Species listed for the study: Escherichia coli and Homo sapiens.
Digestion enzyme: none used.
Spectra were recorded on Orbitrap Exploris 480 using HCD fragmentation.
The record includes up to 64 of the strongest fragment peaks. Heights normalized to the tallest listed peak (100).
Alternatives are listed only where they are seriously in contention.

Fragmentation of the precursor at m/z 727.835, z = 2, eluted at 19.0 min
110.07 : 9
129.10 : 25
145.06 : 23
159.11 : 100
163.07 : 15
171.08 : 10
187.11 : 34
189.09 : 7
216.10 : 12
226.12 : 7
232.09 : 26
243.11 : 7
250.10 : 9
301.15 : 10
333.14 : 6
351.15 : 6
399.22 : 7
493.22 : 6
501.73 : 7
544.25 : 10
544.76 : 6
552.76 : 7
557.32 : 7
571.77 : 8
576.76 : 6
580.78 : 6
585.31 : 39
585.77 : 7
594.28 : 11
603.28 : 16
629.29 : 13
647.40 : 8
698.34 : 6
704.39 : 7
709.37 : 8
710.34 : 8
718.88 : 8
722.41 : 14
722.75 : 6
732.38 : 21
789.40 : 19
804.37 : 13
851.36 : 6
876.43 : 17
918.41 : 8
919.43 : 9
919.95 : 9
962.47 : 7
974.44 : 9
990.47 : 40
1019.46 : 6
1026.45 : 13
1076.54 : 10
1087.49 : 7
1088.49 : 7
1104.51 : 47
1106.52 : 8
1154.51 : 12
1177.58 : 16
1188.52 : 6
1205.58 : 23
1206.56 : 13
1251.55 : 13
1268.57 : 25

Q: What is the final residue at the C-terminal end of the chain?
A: Residue: serine (S).

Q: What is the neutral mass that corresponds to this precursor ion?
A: Take the m/z, subtract 1.00728, multiply what remains by 2, and you get 1453.655 Da.

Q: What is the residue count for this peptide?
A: 14 amino acid residues.

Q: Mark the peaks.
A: y(2) +GS = 163.07; y(3) +S = 250.10; y(4) +T = 351.15; y(10) = 1026.45; y(11) +Q = 1154.51; y(12) +N = 1268.57; b(2) +SV = 187.11; b(3) +N = 301.15; b(5) +QR = 585.31; b(6) +F = 732.38; b(7) +G = 789.40; b(8) +S = 876.43; b(9) +N = 990.47; b(10) +N = 1104.51; b(10)++ = 552.76; b(11) +T = 1205.58; b(11)++ = 603.28; y(2)-H2O = 145.06; y(3)-H2O = 232.09; y(4)-H2O = 333.14; y(12)-NH3 = 1251.55; b(10)-NH3 = 1087.49; b(10)-NH3++ = 544.25; b(11)-NH3 = 1188.52; b(11)-H2O++ = 594.28; a(2) = 159.11; int. TS-H2O = 171.08; int. TS = 189.09; int. NT = 216.10; int. NQ = 243.11; b(10)-NH3 isotope = 1088.49

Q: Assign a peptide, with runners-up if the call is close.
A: SVNQRFGSNNTSGS
Reliability: 0.99

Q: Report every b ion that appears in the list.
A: b2, b3, b5, b6, b7, b8, b9, b10 and b11.

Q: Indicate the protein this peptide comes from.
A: Kelch domain-containing protein 2 (KLHDC2, Q9Y2U9, Homo sapiens), residues 393 to 406.

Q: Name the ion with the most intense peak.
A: That peak, m/z 159.11, is a(2): the first 2 residues (SV), charge 1+, minus CO.